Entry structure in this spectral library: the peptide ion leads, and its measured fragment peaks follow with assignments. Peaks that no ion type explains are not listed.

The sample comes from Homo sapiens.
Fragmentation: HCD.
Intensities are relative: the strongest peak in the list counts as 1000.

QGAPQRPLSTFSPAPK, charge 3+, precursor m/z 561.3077
120.082:107 imm. F
129.103:245 y1-H2O
147.113:53 y1
168.078:212 b2-H2O
169.062:121 b2-NH3
186.088:368 b2
226.120:109 int(PQ)
226.157:297 y2-H2O
239.115:117 b3-H2O
240.099:510 b3-NH3
244.167:1000 y2
257.127:406 b3
337.151:65 b4-NH3
382.223:61 int(PQR)
412.258:333 y4
499.291:523 y5
555.306:76 parent-H2O^3
621.318:414 b6-NH3
646.361:351 y6
713.405:412 y13^2
729.393:87 y7-H2O
747.401:112 y7
831.454:356 b8-NH3
834.434:380 y8
1019.539:78 b10-NH3
1044.572:89 y10
Estimated confidence: 99%

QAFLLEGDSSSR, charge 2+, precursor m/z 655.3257
120.081:361 imm. F
172.109:174 a2
175.120:133 y1
182.093:203 b2-H2O
183.077:45 b2-NH3
199.181:49 int(LL-CO)
200.104:245 b2
215.140:121 int(LE-CO)
227.176:48 int(LL)
233.166:74 int(FL-CO)
243.135:41 int(LE)
261.160:75 int(FL)
329.163:133 b3-H2O
330.146:165 b3-NH3
347.173:379 b3
436.217:446 y4
442.245:94 b4-H2O
443.230:205 b4-NH3
460.258:49 b4
551.248:67 y5
608.266:700 y6
646.319:740 parent-H2O^2
684.376:43 b6-H2O
719.294:87 y7-H2O
737.309:1000 y7
850.394:957 y8
856.424:40 b8-H2O
963.477:445 y9
1110.549:521 y10
1181.587:105 y11
Estimated confidence: 99%

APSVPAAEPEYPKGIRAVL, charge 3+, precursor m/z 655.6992
132.102:27 y1
141.102:286 a2
167.081:68 int(PS-H2O)
169.097:337 b2
185.092:85 int(PS)
227.104:31 int(EP)
238.118:261 b3-H2O
240.133:183 int(PAA)
256.129:377 b3
266.149:90 int(PSV-H2O)
272.124:34 int(AAE)
284.160:55 int(PSV)
327.202:196 a4
337.186:170 b4-H2O
355.196:109 b4
369.176:301 int(PAAE)
427.285:39 y8^2
508.817:63 y9^2
621.861:324 y11^2
628.411:75 y6
686.380:51 y12^2
721.898:114 y13^2
757.419:186 y14^2
805.947:1000 y15^2
853.559:237 y8
1016.617:87 y9
1242.716:531 y11
1371.761:49 y12
1442.799:66 y13
Estimated confidence: 99%

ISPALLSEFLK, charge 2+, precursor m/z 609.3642
102.056:99 imm. E
120.081:807 imm. F
129.103:209 y1-H2O
130.087:130 y1-NH3
147.113:233 y1
173.129:473 a2
201.124:440 b2
260.197:123 y2
282.181:338 int(PAL)
298.210:203 int(ALL)
395.265:107 int(PALL)
407.267:104 y3
509.304:1000 y9^2
623.338:397 y5
736.420:502 y6
849.508:580 y7
920.544:440 y8
1017.600:402 y9
Estimated confidence: 99%